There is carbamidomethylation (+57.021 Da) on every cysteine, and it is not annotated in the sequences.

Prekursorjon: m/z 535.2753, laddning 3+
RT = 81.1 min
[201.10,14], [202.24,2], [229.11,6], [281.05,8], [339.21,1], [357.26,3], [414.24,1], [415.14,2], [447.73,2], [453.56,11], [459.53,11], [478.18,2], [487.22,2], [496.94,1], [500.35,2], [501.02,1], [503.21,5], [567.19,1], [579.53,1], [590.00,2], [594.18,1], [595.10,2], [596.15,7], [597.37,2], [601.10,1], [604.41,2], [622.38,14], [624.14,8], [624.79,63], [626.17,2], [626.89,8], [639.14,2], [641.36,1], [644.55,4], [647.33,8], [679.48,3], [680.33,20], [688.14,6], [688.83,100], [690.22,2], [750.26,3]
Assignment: DIQGFATYEKRLY
Chance of being right: 90%
Modifications: none; Formula: C74H110N18O22; Calculated mass: 1602.8042 Da; Precursor mass error: -0.1 ppm; Backbone bonds with an ion: 3 of 12; Protein: Inosine-5'-monophosphate dehydrogenase (gua1, O14344); Species: Schizosaccharomyces pombe; Order not shown by the fragments: D1-I2, F5-Y13
Peak identities: 201.10 a2; 229.11 b2; 357.26 b3; 459.53 y11+++; 596.15 y9++; 624.79 y10++; 688.83 y11++

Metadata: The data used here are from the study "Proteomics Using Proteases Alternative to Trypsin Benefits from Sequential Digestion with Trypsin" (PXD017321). Species sampled: Schizosaccharomyces pombe OY26. Sample conditions: strain: oy26; material: whole cell lysate; extract: in-gel digest with AspN. The sample was digested using Asp-N. The mass spectrometer used was LTQ Orbitrap Elite, with CID as the fragmentation method. MS2 resolution: low (0.5 m/z tolerance).